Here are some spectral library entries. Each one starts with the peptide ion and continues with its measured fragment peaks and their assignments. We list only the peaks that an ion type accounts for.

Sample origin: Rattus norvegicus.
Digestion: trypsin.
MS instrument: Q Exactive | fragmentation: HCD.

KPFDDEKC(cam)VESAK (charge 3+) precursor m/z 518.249
* 147.1128:77 = y1+
* 159.0763:26 = SA internal
* 200.1393:8 = y2-H2O+
* 201.1234:8 = y2-NH3+
* 217.1340:60 = PF-CO internal
* 218.1498:21 = y2+
* 226.1549:19 = b2+
* 232.1101:17 = C(cam)V-CO internal
* 245.1286:17 = PF internal
* 260.1065:14 = C(cam)V internal
* 305.1816:59 = y3+
* 355.2117:11 = b3-H2O+
* 360.1549:23 = PFD internal
* 373.2212:8 = b3+
* 389.1478:9 = C(cam)VE internal
* 416.2123:14 = y4-H2O+
* 434.2254:38 = y4+
* 466.7284:17 = y8-H2O++
* 475.1809:44 = PFDD internal
* 475.7305:9 = y8++
* 488.2486:11 = b4+
* 533.2964:43 = y5+
* 585.2682:8 = b5-H2O+
* 586.2498:20 = b5-NH3+
* 603.2749:42 = b5+
* 604.2188:11 = PFDDE internal
* 664.2946:12 = y11++
* 693.3210:100 = y6+
* 695.3130:8 = b12-NH3++
* 704.3180:11 = y12-NH3++
* 712.8205:36 = y12++
* 714.3096:8 = b6-H2O+
* 732.3153:24 = b6+
* 821.4203:17 = y7+
* 860.4150:10 = b7+
* 950.4536:9 = y8+
* 1065.4709:8 = y9+
* 1180.5016:37 = y10+
* 1327.5730:12 = y11+
ID confidence: 99%

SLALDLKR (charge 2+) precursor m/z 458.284
* 173.1285:100 = a2+
* 175.1188:22 = y1+
* 201.1232:36 = b2+
* 257.1621:9 = y4-H2O++
* 272.1605:11 = b3+
* 416.3000:14 = y3+
* 531.3240:20 = y4+
* 644.4064:22 = y5+
* 715.4444:65 = y6+
ID confidence: 98%